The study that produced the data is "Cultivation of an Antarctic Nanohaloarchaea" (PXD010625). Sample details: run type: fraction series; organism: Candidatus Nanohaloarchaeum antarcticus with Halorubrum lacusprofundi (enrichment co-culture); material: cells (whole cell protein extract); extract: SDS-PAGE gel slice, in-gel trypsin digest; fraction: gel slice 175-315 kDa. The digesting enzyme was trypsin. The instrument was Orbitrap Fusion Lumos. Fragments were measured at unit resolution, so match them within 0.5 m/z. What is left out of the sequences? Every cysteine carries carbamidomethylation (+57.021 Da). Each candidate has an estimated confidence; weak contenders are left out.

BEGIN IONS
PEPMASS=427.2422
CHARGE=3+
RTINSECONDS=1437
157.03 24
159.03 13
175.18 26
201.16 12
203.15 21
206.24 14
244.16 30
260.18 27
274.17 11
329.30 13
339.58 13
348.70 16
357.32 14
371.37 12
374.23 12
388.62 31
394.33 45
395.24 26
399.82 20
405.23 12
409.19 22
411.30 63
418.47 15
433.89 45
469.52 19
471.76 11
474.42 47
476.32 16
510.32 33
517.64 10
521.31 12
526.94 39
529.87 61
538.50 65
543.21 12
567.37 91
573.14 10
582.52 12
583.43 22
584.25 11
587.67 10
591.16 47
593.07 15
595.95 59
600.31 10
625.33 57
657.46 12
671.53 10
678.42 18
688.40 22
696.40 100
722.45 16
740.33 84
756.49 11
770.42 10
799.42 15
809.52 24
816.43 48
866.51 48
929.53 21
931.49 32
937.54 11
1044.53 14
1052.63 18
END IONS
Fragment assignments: 175.18: y1 +R; 274.17: y2 +V; 411.30: y3 +H; 206.24: y3 2+; 510.32: y4 +V; 567.37: y5 +G; 696.40: y6 +E; 809.52: y7 +L; 405.23: y7 2+; 866.51: y8 +G; 433.89: y8 2+; 937.54: y9 +A; 469.52: y9 2+; 1052.63: y10 +D; 526.94: y10 2+; 591.16: y11 2+ +K; 357.32: b7 2+; 770.42: b8 +G; 678.42: y6-H2O
ID: VKDAGLEGVHVR [very high, 99%]
Modified residues: none; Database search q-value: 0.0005; Order not shown by the fragments: none